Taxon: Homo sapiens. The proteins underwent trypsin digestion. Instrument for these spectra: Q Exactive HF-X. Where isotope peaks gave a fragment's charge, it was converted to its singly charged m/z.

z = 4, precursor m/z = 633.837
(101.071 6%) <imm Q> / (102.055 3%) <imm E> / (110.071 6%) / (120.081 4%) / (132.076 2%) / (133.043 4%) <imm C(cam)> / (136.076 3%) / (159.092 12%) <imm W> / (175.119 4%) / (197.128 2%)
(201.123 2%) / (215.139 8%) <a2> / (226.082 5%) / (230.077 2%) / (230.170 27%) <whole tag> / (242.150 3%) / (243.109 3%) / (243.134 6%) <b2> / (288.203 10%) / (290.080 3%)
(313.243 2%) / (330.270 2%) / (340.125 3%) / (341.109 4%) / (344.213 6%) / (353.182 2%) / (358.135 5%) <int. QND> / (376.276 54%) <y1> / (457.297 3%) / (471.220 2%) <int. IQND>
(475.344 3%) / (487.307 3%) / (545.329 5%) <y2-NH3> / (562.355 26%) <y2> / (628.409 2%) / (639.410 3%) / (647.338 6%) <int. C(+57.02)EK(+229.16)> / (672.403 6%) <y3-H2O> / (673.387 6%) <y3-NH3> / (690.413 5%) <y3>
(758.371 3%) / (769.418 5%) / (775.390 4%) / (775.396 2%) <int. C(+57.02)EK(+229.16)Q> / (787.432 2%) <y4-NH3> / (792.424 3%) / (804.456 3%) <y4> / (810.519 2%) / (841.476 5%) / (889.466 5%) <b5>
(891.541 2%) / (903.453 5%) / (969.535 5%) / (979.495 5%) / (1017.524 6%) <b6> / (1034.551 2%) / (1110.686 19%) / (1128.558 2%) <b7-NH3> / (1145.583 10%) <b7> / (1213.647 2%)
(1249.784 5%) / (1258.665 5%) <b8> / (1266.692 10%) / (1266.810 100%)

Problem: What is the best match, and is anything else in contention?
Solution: LEC(+57.02)EK(+229.16)QQIQNDLNQWK(+229.16) (99%)

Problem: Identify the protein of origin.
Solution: Desmoplakin (DSP, P15924), residues 1853 to 1868.

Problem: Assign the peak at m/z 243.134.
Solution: The ion at m/z 243.134 is b2, corresponding to the first 2 residues (LE), charge 1+.